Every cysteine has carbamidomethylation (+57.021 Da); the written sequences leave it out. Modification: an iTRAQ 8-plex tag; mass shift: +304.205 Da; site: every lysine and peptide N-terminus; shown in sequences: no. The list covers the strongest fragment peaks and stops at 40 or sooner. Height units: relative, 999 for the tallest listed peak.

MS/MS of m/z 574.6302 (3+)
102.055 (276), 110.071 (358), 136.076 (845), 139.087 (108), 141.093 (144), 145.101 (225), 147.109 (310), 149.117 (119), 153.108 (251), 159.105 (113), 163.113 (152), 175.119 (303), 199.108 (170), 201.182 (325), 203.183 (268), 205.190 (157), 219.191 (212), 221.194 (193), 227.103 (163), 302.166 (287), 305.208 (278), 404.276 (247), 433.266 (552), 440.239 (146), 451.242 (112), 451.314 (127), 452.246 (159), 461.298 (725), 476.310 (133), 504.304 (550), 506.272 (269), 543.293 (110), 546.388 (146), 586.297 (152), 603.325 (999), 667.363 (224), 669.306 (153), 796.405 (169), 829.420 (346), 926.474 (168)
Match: QAYEPPEPPAYR [very high]
Molecular formula: C72[13C]7H116N19[15N]O23
Explained intensity: 43%
Bonds covered: 6 of 11
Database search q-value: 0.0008
Fragment matches: y5 (603.325) | Y immonium (136.076) | b2 (504.304) | y7 (829.420) | y1 (175.119) | y5^2 (302.166) | E immonium (102.055) | y4 (506.272) | int(EP-CO) (199.108) | y8 (926.474) | int(EP) (227.103) | y5-NH3 (586.297) | a2 (476.310)

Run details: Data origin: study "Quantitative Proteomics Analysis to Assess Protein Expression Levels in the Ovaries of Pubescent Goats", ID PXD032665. Sample species: Capra hircus. Recorded for this sample: strain: Anhui white goat; material: ovary; itraq mix: prepubertal and pubertal ovaries. The protease used was trypsin. Spectrometer: Q Exactive HF.